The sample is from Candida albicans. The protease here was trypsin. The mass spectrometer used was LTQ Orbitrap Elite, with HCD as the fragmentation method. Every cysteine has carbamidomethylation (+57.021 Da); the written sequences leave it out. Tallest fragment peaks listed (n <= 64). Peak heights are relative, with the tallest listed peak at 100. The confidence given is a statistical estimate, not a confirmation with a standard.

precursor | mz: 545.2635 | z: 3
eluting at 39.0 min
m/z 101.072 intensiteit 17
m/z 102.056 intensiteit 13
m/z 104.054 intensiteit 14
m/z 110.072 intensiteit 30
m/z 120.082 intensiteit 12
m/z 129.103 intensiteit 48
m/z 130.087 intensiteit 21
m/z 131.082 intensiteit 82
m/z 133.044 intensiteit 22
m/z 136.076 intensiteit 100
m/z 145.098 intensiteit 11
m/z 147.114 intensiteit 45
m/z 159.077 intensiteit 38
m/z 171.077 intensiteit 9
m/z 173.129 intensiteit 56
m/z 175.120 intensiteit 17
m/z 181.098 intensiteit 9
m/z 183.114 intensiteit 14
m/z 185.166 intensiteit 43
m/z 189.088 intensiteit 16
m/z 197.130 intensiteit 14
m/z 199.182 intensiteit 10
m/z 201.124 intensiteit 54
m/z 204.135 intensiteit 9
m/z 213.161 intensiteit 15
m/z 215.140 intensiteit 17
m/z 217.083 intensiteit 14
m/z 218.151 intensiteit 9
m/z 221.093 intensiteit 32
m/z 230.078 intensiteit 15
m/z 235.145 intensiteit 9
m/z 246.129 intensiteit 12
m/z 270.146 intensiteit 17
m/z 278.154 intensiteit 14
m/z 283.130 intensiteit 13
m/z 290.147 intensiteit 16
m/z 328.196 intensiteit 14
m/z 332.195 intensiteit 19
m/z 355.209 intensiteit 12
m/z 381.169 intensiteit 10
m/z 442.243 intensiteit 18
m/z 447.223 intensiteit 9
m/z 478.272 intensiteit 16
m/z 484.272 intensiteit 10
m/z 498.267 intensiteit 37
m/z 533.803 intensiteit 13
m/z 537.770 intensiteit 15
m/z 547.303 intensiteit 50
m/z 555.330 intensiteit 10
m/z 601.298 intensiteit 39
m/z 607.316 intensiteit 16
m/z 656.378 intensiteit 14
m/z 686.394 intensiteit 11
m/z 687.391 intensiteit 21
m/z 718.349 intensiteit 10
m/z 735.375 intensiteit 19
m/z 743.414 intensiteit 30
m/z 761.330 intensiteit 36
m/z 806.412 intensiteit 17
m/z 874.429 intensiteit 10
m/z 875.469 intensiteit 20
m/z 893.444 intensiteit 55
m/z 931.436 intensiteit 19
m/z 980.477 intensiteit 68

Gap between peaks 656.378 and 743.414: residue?
It works out to 87.036, which fits serine (S) (residue mass 87.032).

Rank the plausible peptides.
SANDTDSSLSTISHAK (99%)

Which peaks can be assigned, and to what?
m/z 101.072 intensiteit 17 [none]
m/z 102.056 intensiteit 13 [none]
m/z 104.054 intensiteit 14 [none]
m/z 110.072 intensiteit 30 [imm. H]
m/z 120.082 intensiteit 12 [none]
m/z 129.103 intensiteit 48 [y1-H2O]
m/z 130.087 intensiteit 21 [y1-NH3]
m/z 131.082 intensiteit 82 [a2]
m/z 133.044 intensiteit 22 [none]
m/z 136.076 intensiteit 100 [none]
m/z 145.098 intensiteit 11 [none]
m/z 147.114 intensiteit 45 [y1]
m/z 159.077 intensiteit 38 [b2]
m/z 171.077 intensiteit 9 [none]
m/z 173.129 intensiteit 56 [none]
m/z 175.120 intensiteit 17 [none]
m/z 181.098 intensiteit 9 [none]
m/z 183.114 intensiteit 14 [none]
m/z 185.166 intensiteit 43 [none]
m/z 189.088 intensiteit 16 [none]
m/z 197.130 intensiteit 14 [none]
m/z 199.182 intensiteit 10 [none]
m/z 201.124 intensiteit 54 [y2-NH3]
m/z 204.135 intensiteit 9 [none]
m/z 213.161 intensiteit 15 [none]
m/z 215.140 intensiteit 17 [none]
m/z 217.083 intensiteit 14 [none]
m/z 218.151 intensiteit 9 [y2]
m/z 221.093 intensiteit 32 [none]
m/z 230.078 intensiteit 15 [none]
m/z 235.145 intensiteit 9 [none]
m/z 246.129 intensiteit 12 [none]
m/z 270.146 intensiteit 17 [none]
m/z 278.154 intensiteit 14 [none]
m/z 283.130 intensiteit 13 [none]
m/z 290.147 intensiteit 16 [none]
m/z 328.196 intensiteit 14 [none]
m/z 332.195 intensiteit 19 [none]
m/z 355.209 intensiteit 12 [y3]
m/z 381.169 intensiteit 10 [none]
m/z 442.243 intensiteit 18 [y4]
m/z 447.223 intensiteit 9 [none]
m/z 478.272 intensiteit 16 [none]
m/z 484.272 intensiteit 10 [none]
m/z 498.267 intensiteit 37 [none]
m/z 533.803 intensiteit 13 [none]
m/z 537.770 intensiteit 15 [none]
m/z 547.303 intensiteit 50 [none]
m/z 555.330 intensiteit 10 [y5]
m/z 601.298 intensiteit 39 [none]
m/z 607.316 intensiteit 16 [none]
m/z 656.378 intensiteit 14 [y6]
m/z 686.394 intensiteit 11 [none]
m/z 687.391 intensiteit 21 [none]
m/z 718.349 intensiteit 10 [none]
m/z 735.375 intensiteit 19 [none]
m/z 743.414 intensiteit 30 [y7]
m/z 761.330 intensiteit 36 [none]
m/z 806.412 intensiteit 17 [none]
m/z 874.429 intensiteit 10 [none]
m/z 875.469 intensiteit 20 [none]
m/z 893.444 intensiteit 55 [none]
m/z 931.436 intensiteit 19 [none]
m/z 980.477 intensiteit 68 [none]

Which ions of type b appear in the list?
b2.

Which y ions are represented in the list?
y1, y2, y3, y4, y5, y6 and y7.

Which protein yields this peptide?
Fre7p (FRE7, A0A1D8PTG2), residues 325 to 340.

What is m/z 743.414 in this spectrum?
The signal at m/z 743.414 is annotated y7: the last 7 residues (STISHAK), charge 1+.